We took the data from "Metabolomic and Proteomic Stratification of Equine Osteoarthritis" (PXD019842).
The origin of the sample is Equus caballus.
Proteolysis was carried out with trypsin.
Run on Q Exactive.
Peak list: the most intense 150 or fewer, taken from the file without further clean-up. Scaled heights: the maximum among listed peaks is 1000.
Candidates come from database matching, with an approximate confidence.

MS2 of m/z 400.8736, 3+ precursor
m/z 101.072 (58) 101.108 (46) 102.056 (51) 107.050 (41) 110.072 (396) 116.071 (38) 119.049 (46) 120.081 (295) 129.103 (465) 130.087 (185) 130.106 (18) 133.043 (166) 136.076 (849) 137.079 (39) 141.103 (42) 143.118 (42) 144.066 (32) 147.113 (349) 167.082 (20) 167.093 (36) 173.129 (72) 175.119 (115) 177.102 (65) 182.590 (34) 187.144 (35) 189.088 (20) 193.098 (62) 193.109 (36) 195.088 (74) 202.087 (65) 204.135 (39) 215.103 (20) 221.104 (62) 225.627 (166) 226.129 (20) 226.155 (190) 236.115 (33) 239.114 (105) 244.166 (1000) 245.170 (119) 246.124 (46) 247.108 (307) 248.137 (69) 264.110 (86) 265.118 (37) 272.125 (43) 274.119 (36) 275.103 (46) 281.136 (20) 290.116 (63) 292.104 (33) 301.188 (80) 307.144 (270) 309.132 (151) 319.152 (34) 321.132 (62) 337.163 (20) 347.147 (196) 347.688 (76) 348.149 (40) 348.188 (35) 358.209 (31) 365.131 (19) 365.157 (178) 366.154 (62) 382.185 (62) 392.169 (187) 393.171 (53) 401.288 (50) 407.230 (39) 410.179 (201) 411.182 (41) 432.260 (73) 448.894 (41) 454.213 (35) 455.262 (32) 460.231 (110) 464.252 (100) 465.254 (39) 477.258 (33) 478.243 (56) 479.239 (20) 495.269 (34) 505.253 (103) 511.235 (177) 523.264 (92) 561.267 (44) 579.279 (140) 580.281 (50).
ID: (+57.02)-GGHTLVDGYPK
Probability: 65%
Lower-ranked matches: GGH(+57.02)TLVDGYPK 10%
These differ only in where the modification sits.
Observed mass: 1199.599 Da
Peaks accounted for, taking the likeliest candidate: y1+ 147.11, y2+ 244.17, y3+ 407.23, y4+ 464.25, y5+ 579.28, b3+ 309.13, b4+ 410.18, b5+ 523.26, y1-H2O+ 129.10, y1-NH3+ 130.09, y2-H2O+ 226.16, y5-H2O+ 561.27, b4-H2O+ 392.17, b5-H2O+ 505.25, a3+ 281.14, a4+ 382.19, a5+ 495.27, internal-GH-CO 167.09, internal-GH 195.09, internal-VD 215.10, internal-HT-H2O 221.10, internal-HT 239.11, internal-VDG 272.13, imm K 101.11, imm H 110.07, imm Y 136.08, y1-H2O+ isotope 130.11, imm Y isotope 137.08, y2+ isotope 245.17, b4-H2O+ isotope 393.17, b4+ isotope 411.18, y4+ isotope 465.25, y5+ isotope 580.28